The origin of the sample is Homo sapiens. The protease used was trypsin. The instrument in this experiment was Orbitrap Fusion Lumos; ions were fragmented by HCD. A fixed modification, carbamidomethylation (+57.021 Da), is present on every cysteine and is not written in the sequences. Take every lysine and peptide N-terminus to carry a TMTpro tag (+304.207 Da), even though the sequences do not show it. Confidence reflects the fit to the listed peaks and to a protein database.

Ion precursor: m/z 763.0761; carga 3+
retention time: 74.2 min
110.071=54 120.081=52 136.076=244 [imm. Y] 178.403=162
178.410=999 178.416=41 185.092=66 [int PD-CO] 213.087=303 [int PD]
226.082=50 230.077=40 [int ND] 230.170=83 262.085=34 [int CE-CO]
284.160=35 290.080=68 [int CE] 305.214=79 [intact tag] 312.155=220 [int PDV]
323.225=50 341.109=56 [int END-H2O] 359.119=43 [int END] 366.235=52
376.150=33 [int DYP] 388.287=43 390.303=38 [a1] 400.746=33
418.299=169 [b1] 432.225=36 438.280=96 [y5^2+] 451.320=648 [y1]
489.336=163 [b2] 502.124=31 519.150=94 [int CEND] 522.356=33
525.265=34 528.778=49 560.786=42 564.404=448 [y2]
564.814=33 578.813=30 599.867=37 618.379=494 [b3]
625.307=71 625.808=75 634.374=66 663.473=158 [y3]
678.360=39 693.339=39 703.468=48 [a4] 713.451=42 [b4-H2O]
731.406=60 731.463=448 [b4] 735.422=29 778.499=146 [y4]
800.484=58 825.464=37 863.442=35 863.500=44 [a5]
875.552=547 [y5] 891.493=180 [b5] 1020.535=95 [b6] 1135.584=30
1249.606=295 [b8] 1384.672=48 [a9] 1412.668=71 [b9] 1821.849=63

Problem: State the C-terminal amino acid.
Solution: Lysine [K].

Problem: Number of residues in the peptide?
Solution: The peptide has 14 residues.

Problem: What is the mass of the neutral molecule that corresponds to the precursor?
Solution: The expression (m/z − 1.00728) × 3 evaluates to 2286.206 Da.

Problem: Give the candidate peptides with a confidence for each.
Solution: LAELCENDYPDVLK
Conf.: almost certain